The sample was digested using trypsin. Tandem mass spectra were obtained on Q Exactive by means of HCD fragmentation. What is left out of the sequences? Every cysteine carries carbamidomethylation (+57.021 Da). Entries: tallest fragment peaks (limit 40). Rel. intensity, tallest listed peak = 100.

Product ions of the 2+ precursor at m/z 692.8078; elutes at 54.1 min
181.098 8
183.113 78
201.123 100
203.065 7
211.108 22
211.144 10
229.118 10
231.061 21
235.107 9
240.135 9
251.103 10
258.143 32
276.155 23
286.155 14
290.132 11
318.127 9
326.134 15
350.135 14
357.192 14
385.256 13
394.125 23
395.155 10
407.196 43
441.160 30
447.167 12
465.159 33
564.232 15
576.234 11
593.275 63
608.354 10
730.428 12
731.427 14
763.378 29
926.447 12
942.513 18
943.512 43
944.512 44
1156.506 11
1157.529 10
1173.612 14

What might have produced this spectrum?
EVDDYAVWMEK
Assignment confidence: 99%
Close rivals: -

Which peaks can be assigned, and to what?
201.123 a2 | 593.275 y4 | 407.196 y3 | 465.159 int. DDYA | 258.143 y2-H2O | 441.160 b4-H2O | 763.378 y6 | 394.125 int. DDY | 276.155 y2 | 211.108 b2-H2O | 231.061 int. DD | 326.134 b3-H2O | 357.192 int. AVW | 286.155 int. VW | 350.135 int. DYA | 926.447 y7 | 447.167 int. WME | 290.132 int. WM-CO | 1156.506 y9 | 229.118 b2 | 318.127 int. WM | 235.107 int. YA | 203.065 int. DD-CO

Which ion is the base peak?
m/z: 201.123 | Ion: a2 | Description: the first 2 residues (EV), charge 1+, minus CO

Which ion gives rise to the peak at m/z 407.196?
m/z 407.196, ion y3, the last 3 residues (MEK), charge 1+.

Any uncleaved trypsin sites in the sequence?
None.

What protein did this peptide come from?
Uncharacterized protein (LMXM_34_5080, E9B734), residues 27 to 37.